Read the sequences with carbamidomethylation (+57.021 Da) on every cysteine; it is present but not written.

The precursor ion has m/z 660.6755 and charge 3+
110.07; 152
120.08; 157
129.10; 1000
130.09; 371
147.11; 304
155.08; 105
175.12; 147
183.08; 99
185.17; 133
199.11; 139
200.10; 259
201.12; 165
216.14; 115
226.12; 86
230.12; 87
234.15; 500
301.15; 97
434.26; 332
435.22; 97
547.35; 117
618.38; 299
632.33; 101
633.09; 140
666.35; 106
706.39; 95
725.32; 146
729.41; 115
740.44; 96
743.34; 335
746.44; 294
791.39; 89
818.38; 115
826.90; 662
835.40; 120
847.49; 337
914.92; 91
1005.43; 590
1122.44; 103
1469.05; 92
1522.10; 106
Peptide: EAEREQFDKTQAISISK
Probability correct: 0.99
Not ruled out: none in contention
PTMs: none | Elemental formula: C84H138N24O31 | Monoisotopic mass: 1978.9960 Da | Error: +4.4 ppm | From protein: Huntingtin-interacting protein 1-related protein (HIP1R, O75146) | Species: Homo sapiens | Neutral mass: 1979.005 Da
Annotation: 120.08 -> F immonium; 129.10 -> y1-H2O; 130.09 -> y1-NH3; 147.11 -> y1; 183.08 -> b2-H2O; 200.10 -> int QA; 201.12 -> int IS; 216.14 -> y2-H2O; 230.12 -> int TQ; 234.15 -> y2; 301.15 -> int TQA; 434.26 -> y4; 547.35 -> y5; 618.38 -> y6; 725.32 -> b6-H2O; 743.34 -> b6; 746.44 -> y7; 847.49 -> y8; 1005.43 -> b8

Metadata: Taxonomy: Homo sapiens. Fragmentation technique: HCD.